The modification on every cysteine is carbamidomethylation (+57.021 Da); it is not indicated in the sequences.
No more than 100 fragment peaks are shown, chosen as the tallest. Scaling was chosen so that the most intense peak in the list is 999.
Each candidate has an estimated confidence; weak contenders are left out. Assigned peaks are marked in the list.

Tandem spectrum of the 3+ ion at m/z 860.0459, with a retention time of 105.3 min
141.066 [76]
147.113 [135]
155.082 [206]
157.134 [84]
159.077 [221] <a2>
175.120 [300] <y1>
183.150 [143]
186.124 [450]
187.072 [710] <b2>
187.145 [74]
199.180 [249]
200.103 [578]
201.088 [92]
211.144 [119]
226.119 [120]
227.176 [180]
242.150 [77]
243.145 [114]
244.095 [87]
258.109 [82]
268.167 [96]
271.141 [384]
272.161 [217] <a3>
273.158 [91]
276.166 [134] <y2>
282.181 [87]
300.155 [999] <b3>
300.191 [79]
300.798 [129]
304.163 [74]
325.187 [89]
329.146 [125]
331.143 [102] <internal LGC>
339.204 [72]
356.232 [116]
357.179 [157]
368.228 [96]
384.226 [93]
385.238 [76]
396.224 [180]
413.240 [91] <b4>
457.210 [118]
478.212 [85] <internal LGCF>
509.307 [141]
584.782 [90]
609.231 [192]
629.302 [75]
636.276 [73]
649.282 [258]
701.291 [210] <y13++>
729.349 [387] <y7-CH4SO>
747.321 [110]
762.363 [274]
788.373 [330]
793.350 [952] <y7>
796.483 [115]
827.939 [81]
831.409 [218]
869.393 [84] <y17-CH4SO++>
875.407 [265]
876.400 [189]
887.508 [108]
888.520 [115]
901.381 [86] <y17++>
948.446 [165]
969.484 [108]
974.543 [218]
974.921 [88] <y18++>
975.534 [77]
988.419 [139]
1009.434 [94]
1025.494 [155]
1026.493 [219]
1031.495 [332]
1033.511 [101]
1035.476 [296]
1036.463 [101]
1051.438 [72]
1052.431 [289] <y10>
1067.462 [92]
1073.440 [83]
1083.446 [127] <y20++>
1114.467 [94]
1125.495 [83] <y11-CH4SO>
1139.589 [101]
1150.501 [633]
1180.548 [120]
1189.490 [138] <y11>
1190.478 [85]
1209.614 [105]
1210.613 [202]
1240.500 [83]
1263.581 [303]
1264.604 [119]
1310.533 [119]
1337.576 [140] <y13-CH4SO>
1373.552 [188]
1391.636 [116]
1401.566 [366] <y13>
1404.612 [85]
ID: GELLGCFGLTEPN[+0.9840]HGSDPGSM[+15.9949]ETR
Confidence in the match: possible
Runners-up: GELLGCFGLTEPN[+0.9840]HGSDP[+15.9949]GSMETR - possible
Protein: Glutaryl-CoA dehydrogenase, mitochondrial (Gcdh, A6IY64) | Position in protein: 180-203 | Taxon: Rattus norvegicus | Precursor neutral mass: 2577.116 Da

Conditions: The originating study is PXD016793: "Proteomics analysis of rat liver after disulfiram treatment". The biological material was derived from Rattus norvegicus. Sample conditions: strain: Sprague-Dawley; material: liver; treatment: disulfiram; dose: 100 mg/kg body weight; medium: standard diet; time: 12 weeks. Proteins were cut into peptides with trypsin. Note that the data were acquired on Q Exactive with HCD fragmentation.